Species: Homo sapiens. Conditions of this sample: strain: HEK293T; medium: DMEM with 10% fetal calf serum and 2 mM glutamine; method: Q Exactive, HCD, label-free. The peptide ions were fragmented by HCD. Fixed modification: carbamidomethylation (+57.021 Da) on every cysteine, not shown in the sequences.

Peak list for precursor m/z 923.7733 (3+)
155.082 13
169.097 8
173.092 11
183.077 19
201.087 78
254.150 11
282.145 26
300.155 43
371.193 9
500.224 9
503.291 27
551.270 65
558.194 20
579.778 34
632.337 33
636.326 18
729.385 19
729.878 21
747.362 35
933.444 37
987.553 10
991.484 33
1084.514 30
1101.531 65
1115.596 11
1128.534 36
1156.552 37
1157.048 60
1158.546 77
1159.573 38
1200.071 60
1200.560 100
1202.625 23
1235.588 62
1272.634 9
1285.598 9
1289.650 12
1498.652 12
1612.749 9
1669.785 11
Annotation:
b2: 201.087
y10: 1158.546
y9: 1101.531
y9++: 551.270
y24++: 1235.588
y22++ iso1: 1157.048
y23++: 1200.071
b3: 300.155
y7: 933.444
y22++: 1156.552
y6: 747.362
y10++: 579.778
y5: 632.337
y18++: 991.484
y20++: 1084.514
y4: 503.291
b3-H2O: 282.145
b2-H2O: 183.077
y11++: 636.326
int GP: 155.082
b16: 1498.652
a2: 173.092
b4: 371.193
int PA: 169.097
Possible identities:
* EAVASGSGEPREEAGALGPAWDESQLR, 0.99
PTMs: none
Monoisotopic mass: 2768.3002 Da
Precursor error: -0.8 ppm
Cleavages seen: 13 of 26
From protein: Hypoxia-inducible factor 1-alpha inhibitor (HIF1AN, Q9NWT6)
Residues: 7-33
Taxon: Homo sapiens
Residues the ladder does not order: E1-A2, G6-S7, G8-E9, P10-A16, P19-A20, S24-R27